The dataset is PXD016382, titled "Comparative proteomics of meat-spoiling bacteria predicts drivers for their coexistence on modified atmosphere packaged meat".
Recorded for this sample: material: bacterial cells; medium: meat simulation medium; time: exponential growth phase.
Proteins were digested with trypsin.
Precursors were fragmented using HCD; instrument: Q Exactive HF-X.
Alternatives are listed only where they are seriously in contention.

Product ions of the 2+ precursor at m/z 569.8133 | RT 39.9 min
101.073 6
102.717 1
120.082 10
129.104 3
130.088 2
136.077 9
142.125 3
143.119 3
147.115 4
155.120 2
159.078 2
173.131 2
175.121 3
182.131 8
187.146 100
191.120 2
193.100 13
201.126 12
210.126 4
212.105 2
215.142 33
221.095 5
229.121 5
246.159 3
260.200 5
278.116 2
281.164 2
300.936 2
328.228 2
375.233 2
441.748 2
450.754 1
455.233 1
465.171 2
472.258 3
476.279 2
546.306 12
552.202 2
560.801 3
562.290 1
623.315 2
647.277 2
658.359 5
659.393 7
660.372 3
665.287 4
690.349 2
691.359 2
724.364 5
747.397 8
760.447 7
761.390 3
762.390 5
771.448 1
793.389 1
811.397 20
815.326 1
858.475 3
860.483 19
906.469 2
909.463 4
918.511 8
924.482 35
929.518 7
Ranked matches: {"TILSTM(ox)TDIK": 0.99}
Elemental formula: C48H87N11O18S
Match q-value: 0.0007
Protein: Glutamate--tRNA ligase (gltX, A0AB35G0R2)
Protein positions: 484-493
Observed mass: 1137.612 Da
Residues whose order the peaks leave open: T1-I2, T7-D8
Peak labels: 129.104: y1-H2O; 130.088: y1-NH3; 147.115: y1; 173.131: internal LS-CO; 187.146: a2; 201.126: internal LS; 215.142: b2; 229.121: internal DI; 260.200: y2; 328.228: b3; 465.171: internal TM(ox)TD; 476.279: y4; 623.315: y5; 724.364: y6; 747.397: y7-CH4SO; 793.389: y7-H2O; 811.397: y7; 860.483: y8-CH4SO; 906.469: y8-H2O; 924.482: y8
Likely interfering peptide: GYGTTLGNSLR (2+), giving 175.121: y1; 221.095: b2; 278.116: b3; 546.306: y5; 659.393: y6; 918.511: y9